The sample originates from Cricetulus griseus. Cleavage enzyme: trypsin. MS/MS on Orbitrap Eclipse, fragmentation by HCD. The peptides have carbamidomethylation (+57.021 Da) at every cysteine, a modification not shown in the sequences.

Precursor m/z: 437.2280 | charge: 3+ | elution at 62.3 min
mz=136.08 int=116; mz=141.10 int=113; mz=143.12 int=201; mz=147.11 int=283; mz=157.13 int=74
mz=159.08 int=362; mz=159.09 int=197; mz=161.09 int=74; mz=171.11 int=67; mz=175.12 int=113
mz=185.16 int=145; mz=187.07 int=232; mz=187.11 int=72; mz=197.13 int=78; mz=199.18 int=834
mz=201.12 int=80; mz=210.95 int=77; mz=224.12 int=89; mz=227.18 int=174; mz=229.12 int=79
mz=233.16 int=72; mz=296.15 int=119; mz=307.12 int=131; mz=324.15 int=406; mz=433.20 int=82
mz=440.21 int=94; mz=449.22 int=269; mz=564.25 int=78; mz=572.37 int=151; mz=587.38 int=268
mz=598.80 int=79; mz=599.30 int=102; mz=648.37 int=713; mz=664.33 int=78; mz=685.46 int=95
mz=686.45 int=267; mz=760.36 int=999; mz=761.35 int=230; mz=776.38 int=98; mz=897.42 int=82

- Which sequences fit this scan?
  LLWHPVMNGDK
Confidence: confident, 99%
Runners-up: none found

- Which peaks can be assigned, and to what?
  {"y_1": 147.11, "immonium W": 159.09, "internal PV": 197.13, "a_2": 199.18, "b_2": 227.18, "internal WH-CO": 296.15, "internal WH": 324.15, "y_4": 433.20, "y_8-H2O 2+": 440.21, "y_8 2+": 449.22, "y_5": 564.25, "y_10 2+": 598.80, "y_10 2+ M+1": 599.30, "y_7": 760.36, "y_8": 897.42}

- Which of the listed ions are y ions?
  y1, y4, y5, y7, y8 and y10.

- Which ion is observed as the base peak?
  The annotation at m/z 760.36 is y_7, which stands for the last 7 residues (PVMNGDK), charge 1+.

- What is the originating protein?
  Myoferlin (Myof, A0A9J7JD84), residues 1248 to 1258; it is shared, with other genes numbering 2.

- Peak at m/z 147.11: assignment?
  m/z 147.11 = y_1; the last residue (K), charge 1+.